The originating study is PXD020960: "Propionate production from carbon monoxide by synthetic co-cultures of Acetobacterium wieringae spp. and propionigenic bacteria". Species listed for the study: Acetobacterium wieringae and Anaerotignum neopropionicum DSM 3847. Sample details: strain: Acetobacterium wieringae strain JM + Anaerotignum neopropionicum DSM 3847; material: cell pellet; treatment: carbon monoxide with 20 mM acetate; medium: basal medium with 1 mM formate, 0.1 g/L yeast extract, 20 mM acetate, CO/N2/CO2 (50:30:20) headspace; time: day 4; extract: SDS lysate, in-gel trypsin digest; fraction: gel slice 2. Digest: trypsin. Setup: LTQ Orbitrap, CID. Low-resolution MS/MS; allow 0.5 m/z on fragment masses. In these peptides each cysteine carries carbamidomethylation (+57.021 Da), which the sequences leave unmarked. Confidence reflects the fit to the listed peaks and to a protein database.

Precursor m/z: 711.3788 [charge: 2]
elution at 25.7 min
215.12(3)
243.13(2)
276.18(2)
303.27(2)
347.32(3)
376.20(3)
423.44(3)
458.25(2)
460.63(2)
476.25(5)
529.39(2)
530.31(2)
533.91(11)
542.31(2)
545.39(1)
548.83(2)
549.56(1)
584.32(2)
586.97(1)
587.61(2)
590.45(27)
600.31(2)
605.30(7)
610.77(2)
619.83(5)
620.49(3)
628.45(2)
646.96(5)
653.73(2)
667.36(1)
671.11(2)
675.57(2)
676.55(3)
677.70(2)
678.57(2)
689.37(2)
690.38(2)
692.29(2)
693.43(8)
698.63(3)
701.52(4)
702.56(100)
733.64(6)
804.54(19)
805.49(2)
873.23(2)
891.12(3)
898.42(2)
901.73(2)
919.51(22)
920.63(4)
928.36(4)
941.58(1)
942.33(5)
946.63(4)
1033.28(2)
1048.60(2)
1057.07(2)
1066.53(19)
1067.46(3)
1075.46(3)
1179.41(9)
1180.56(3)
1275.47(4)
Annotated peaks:
| m/z | ion |
|---|---|
| 347.32 | y3 |
| 476.25 | y4 |
| 605.30 | y5 |
| 804.54 | y7 |
| 919.51 | y8 |
| 1066.53 | y9 |
| 533.91 | y9(2+) |
| 1179.41 | y10 |
| 646.96 | y11(2+) |
| 689.37 | b6 |
| 946.63 | b8 |
| 1075.46 | b9 |
| 458.25 | y4-H2O |
| 600.31 | b5-H2O |
| 928.36 | b8-H2O |
| 215.12 | a2 |
| 590.45 | y10(2+) or a5 |
| 702.56 | prec-H2O(2+) |
| 805.49 | y7 M+1 |
| 920.63 | y8 M+1 |
| 1067.46 | y9 M+1 |
| 1180.56 | y10 M+1 |
Rank 1: EILFDAKEESLK
Match probability: 99%
Modified residues: none
Molecular formula: C64H104N14O22
Monoisotopic mass: 1420.7450 Da
Bonds covered: 9 of 11
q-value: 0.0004
Source protein: Ribonuclease Y (rny, A0A1F2PHB9)
Protein positions: 58-69
Precursor neutral mass: 1420.743 Da
Residues whose order the peaks leave open: S10-K12